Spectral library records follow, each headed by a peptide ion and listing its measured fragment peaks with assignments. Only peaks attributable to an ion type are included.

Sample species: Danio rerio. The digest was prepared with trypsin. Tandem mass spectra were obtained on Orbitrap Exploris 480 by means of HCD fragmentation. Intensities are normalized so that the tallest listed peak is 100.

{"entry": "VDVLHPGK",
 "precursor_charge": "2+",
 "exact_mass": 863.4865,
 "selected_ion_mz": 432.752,
 "peakList": {"110.071": [92, "imm(H)"], "129.102": [75, "y1-H2O"], "130.086": [27, "y1-NH3"], "147.113": [46, "y1"], "187.108": [55, "a2"], "204.135": [20, "y2"], "215.103": [42, "b2"], "284.163": [15, "y3-NH3"], "301.188": [91, "y3"], "350.222": [32, "VLH internal"], "420.240": [26, "y4-H2O"], "438.250": [25, "y4"], "465.246": [39, "DVLH internal"], "650.401": [48, "y6"], "765.425": [100, "y7"]}}
Est. probability: 99%